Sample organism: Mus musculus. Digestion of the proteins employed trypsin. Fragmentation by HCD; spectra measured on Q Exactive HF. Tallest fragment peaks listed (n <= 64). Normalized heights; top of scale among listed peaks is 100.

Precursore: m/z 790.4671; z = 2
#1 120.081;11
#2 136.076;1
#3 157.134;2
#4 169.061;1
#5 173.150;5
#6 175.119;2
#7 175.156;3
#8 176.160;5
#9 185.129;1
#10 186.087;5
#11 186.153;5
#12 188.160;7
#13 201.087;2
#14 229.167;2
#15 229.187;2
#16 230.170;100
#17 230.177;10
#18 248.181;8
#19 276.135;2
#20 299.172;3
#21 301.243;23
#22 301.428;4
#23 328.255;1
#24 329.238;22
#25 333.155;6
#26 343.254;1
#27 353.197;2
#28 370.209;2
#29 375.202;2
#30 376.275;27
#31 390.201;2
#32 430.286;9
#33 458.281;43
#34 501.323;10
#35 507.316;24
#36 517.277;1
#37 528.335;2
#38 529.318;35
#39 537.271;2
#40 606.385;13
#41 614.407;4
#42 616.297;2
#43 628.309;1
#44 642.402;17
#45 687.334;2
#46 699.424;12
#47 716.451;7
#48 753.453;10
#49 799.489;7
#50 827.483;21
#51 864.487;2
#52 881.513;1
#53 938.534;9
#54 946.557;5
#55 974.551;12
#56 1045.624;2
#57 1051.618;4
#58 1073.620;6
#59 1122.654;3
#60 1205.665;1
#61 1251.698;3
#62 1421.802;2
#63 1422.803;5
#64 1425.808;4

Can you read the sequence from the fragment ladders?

The precursor m/z of 790.4671 at charge 2+ translates to a neutral mass of 1578.920 Da.

From a start of water plus a proton (19.018), the y ions read from the C-terminal end:
y1 376.275: +357.257 = K(+229.16)
y2 507.316: +131.041 = M
y3 606.385: +99.069 = V
y4 753.453: +147.068 = F
y5 881.513: +128.060 = Q
y6 938.534: +57.021 = G
y7 1051.618: +113.084 = L/I
y8 1122.654: +71.036 = A
y9 1251.698: +129.044 = E
Delta mass, final y ion to intact peptide (MH+): 328.23 = V with the terminal +229.16

Series: b; read from: N-terminus; start: a proton (1.007):
b1 329.238: +328.231 = V with the terminal +229.16
b2 458.281: +129.043 = E
b3 529.318: +71.037 = A
b4 642.402: +113.084 = L/I
b5 699.424: +57.022 = G
b6 827.483: +128.059 = Q
b7 974.551: +147.068 = F
b8 1073.620: +99.069 = V
From the last b ion to the whole peptide (MH+ - H2O): 488.30 = a gap, perhaps K(+229.16) + M

Match: [TMT6plex]-VEALGQFVMK[TMT6plex], calculated mass 1578.921 Da. The ladders do not distinguish L from I.

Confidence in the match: firm
Peak identities: 120.081: imm. F, 157.134: internal AL-CO, 185.129: internal AL, 186.087: internal GQ, 201.087: internal EA, 230.170: cleaved tag, 276.135: internal QF, 299.172: internal LGQ, 301.243: a1, 329.238: b1, 333.155: internal GQF, 370.209: internal ALGQ, 375.202: internal QFV, 376.275: y1, 430.286: a2, 458.281: b2, 501.323: a3, 507.316: y2, 529.318: b3, 606.385: y3, 614.407: a4, 642.402: b4, 699.424: b5, 753.453: y4, 799.489: a6, 827.483: b6, 864.487: y5-NH3, 881.513: y5, 938.534: y6, 946.557: a7, 974.551: b7, 1045.624: a8, 1051.618: y7, 1073.620: b8, 1122.654: y8, 1251.698: y9